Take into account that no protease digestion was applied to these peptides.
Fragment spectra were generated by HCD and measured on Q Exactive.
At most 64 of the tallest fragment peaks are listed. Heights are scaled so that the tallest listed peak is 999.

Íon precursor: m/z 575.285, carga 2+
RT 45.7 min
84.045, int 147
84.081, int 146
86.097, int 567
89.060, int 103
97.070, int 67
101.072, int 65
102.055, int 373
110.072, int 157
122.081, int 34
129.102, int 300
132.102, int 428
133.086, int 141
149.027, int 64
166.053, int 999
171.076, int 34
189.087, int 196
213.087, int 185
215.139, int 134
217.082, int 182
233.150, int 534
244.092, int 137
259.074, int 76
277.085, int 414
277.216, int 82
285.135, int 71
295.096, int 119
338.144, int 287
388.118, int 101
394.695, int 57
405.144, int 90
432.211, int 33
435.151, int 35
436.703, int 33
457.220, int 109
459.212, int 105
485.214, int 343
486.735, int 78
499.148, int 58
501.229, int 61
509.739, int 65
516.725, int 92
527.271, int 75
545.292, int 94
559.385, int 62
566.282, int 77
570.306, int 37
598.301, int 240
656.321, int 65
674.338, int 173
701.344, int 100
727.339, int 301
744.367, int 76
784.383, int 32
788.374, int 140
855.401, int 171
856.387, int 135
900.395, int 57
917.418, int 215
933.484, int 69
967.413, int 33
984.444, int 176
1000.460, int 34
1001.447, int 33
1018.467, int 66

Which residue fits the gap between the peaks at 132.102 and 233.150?
The spacing of 101.048 matches threonine (T), whose residue mass is 101.048.

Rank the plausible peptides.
{"SEKSLENETL": "99%"}

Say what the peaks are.
132.102 -> y1 | 233.150 -> y2 | 933.484 -> y8 | 217.082 -> b2 | 432.211 -> b4 | 545.292 -> b5 | 674.338 -> b6 | 788.374 -> b7 | 394.695 -> b7++ | 917.418 -> b8 | 459.212 -> b8++ | 1018.467 -> b9 | 509.739 -> b9++ | 215.139 -> y2-H2O | 701.344 -> y6-NH3 | 656.321 -> b6-H2O | 900.395 -> b8-NH3 | 1000.460 -> b9-H2O | 1001.447 -> b9-NH3 | 501.229 -> b9-NH3++ | 189.087 -> a2 | 566.282 -> parent-H2O++ | 84.045 -> immonium E-H2O | 84.081 -> immonium K-NH3 | 86.097 -> immonium L/I | 102.055 -> immonium E

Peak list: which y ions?
y1, y2 and y8.

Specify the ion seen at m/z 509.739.
mz=509.739; ion=b9++; description=the first 9 residues (SEKSLENET), charge 2+

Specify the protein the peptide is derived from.
Eukaryotic translation initiation factor 4B (EIF4B, P23588), residues 442 to 451.